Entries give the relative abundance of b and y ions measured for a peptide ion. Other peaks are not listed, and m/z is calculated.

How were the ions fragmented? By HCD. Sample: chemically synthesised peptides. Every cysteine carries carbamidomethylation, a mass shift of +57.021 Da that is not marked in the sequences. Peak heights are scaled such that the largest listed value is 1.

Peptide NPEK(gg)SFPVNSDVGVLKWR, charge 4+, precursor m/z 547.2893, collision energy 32
175.119 → 0.120 <y1>
212.103 → 0.110 <b2>
301.692 → 0.060 <y4^2+>
341.146 → 0.080 <b3>
351.227 → 0.020 <y5^2+>
361.198 → 0.220 <y2>
379.737 → 0.130 <y6^2+>
409.196 → 0.020 <b6^2+>
429.271 → 0.240 <y7^2+>
457.258 → 0.470 <y12^3+>
457.722 → 0.030 <b7^2+>
486.785 → 0.120 <y8^2+>
489.293 → 0.240 <y3>
530.301 → 0.310 <y9^2+>
535.291 → 0.060 <y14^3+>
583.283 → 0.040 <b4>
587.322 → 1.000 <y10^2+>
602.377 → 0.410 <y4>
636.857 → 0.340 <y11^2+>
670.315 → 0.070 <b5>
685.383 → 0.670 <y12^2+>
701.446 → 0.110 <y5>
758.467 → 0.810 <y6>
758.917 → 0.030 <y13^2+>
817.384 → 0.120 <b6>
857.536 → 0.320 <y7>
972.562 → 0.180 <y8>
1059.595 → 0.150 <y9>
1173.637 → 0.220 <y10>
1272.706 → 0.040 <y11>

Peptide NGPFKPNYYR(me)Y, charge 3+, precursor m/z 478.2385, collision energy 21
172.072 → 0.160 <b2>
258.134 → 0.020 <y3^2+>
269.124 → 0.010 <b3>
339.666 → 0.050 <y4^2+>
352.198 → 0.040 <y2>
445.214 → 0.090 <y6^2+>
509.261 → 0.230 <y7^2+>
515.261 → 0.230 <y3>
582.795 → 0.580 <y8^2+>
631.322 → 1.000 <y9^2+>
659.833 → 0.460 <y10^2+>
678.325 → 0.070 <y4>
792.367 → 0.010 <y5>
889.420 → 0.140 <y6>

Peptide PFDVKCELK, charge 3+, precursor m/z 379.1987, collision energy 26
147.113 → 0.300 <y1>
245.128 → 0.150 <b2>
260.197 → 0.360 <y2>
275.139 → 0.050 <y4^2+>
339.186 → 0.160 <y5^2+>
360.155 → 1.000 <b3>
374.178 → 0.030 <b6^2+>
388.720 → 0.740 <y6^2+>
438.700 → 0.090 <b7^2+>
446.234 → 0.230 <y7^2+>
459.224 → 0.120 <b4>
495.242 → 0.020 <b8^2+>
519.768 → 0.640 <y8^2+>
549.270 → 0.790 <y4>
587.319 → 0.020 <b5>
677.365 → 0.400 <y5>
776.433 → 0.120 <y6>
876.392 → 0.030 <b7>
891.460 → 0.070 <y7>

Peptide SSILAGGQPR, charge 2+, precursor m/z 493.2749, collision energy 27
175.071 → 0.040 <b2>
272.172 → 0.070 <y2>
288.155 → 0.310 <b3>
349.701 → 0.050 <y7^2+>
400.230 → 0.010 <y3>
401.239 → 0.110 <b4>
406.243 → 0.030 <y8^2+>
457.252 → 0.100 <y4>
472.277 → 0.040 <b5>
514.273 → 0.780 <y5>
585.310 → 1.000 <y6>
586.320 → 0.230 <b7>
698.394 → 0.590 <y7>
811.478 → 0.040 <y8>

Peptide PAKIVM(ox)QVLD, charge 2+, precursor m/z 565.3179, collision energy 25
134.045 → 0.060 <y1>
169.097 → 0.030 <b2>
247.129 → 0.370 <y2>
297.192 → 0.060 <b3>
346.197 → 0.030 <y3>
392.723 → 0.240 <b7^2+>
442.257 → 1.000 <b8^2+>
474.256 → 0.040 <y4>
498.799 → 0.520 <b9^2+>
509.345 → 0.090 <b5>
621.291 → 0.050 <y5>
656.380 → 0.050 <b6>
784.439 → 0.110 <b7>
883.507 → 0.400 <b8>
961.539 → 0.020 <y8>
996.591 → 0.030 <b9>
1032.576 → 0.010 <y9>

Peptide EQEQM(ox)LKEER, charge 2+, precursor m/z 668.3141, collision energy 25
175.119 → 0.430 <y1>
258.108 → 0.300 <b2>
304.162 → 1.000 <y2>
387.151 → 0.090 <b3>
433.204 → 0.600 <y3>
475.242 → 0.130 <y7^2+>
539.763 → 0.630 <y8^2+>
561.299 → 0.180 <y4>
603.793 → 0.570 <y9^2+>
674.383 → 0.110 <y5>
821.419 → 0.170 <y6>
949.477 → 0.360 <y7>
1032.467 → 0.370 <b8>
1078.520 → 0.430 <y8>
1161.509 → 0.130 <b9>